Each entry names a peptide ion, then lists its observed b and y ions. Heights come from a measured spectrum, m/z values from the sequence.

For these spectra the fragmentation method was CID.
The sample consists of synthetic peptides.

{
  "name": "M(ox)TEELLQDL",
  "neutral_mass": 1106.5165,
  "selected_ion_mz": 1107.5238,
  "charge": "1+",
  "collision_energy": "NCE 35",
  "data": [[375.187,1,"y3"],[378.133,3,"b3"],[488.271,5,"y4"],[507.176,12,"b4"],[601.356,8,"y5"],[620.260,53,"b5"],[730.398,12,"y6"],[733.344,92,"b6"],[859.441,6,"y7"],[861.402,83,"b7"],[960.488,5,"y8"],[976.429,100,"b8"]]
}

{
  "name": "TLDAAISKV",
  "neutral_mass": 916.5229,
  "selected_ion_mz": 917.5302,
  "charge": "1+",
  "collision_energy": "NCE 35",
  "data": [[330.166,23,"b3"],[333.213,27,"y3"],[401.203,8,"b4"],[446.297,44,"y4"],[472.240,96,"b5"],[517.334,23,"y5"],[585.324,92,"b6"],[588.372,100,"y6"],[672.356,65,"b7"],[703.398,40,"y7"],[800.451,35,"b8"],[816.483,2,"y8"]]
}

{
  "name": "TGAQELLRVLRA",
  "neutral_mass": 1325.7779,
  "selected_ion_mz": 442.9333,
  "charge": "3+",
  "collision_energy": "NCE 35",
  "data": [[159.076,10,"b2"],[230.114,4,"b3"],[307.708,4,"y5^2+"],[358.172,2,"b4"],[359.240,2,"y3"],[364.250,7,"y6^2+"],[420.793,9,"y7^2+"],[458.309,2,"y4"],[485.314,24,"y8^2+"],[487.215,1,"b5"],[541.322,3,"b10^2+"],[549.343,100,"y9^2+"],[584.862,67,"y10^2+"],[613.372,48,"y11^2+"],[614.410,44,"y5"]]
}

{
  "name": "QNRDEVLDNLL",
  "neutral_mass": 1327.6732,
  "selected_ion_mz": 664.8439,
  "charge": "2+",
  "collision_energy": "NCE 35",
  "data": [[245.186,4,"y2"],[359.229,3,"y3"],[428.220,1,"b7^2+"],[474.256,6,"y4"],[485.733,4,"b8^2+"],[542.755,29,"b9^2+"],[543.793,6,"y9^2+"],[587.340,10,"y5"],[599.297,100,"b10^2+"],[600.815,4,"y10^2+"],[643.279,14,"b5"],[686.408,1,"y6"],[742.348,11,"b6"],[855.432,12,"b7"],[930.478,1,"y8"],[970.459,6,"b8"],[1084.502,5,"b9"]]
}

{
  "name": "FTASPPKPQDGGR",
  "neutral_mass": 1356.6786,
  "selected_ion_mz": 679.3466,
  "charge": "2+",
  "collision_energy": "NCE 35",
  "data": [[249.123,4,"b2"],[289.162,25,"y3"],[315.154,1,"y6^2+"],[379.201,4,"y7^2+"],[404.189,1,"y4"],[407.193,4,"b4"],[413.727,2,"b8^2+"],[427.728,6,"y8^2+"],[476.254,100,"y9^2+"],[477.756,2,"b9^2+"],[504.245,1,"b5"],[519.770,21,"y10^2+"],[532.247,1,"y5"],[555.289,16,"y11^2+"],[592.291,1,"b12^2+"],[601.298,1,"b6"],[605.812,13,"y12^2+"],[629.300,36,"y6"],[729.393,3,"b7"],[757.395,3,"y7"],[854.448,21,"y8"],[951.501,61,"y9"],[954.504,2,"b9"],[1038.533,4,"y10"],[1069.531,32,"b10"],[1109.570,4,"y11"],[1183.574,3,"b12"],[1210.617,2,"y12"]]
}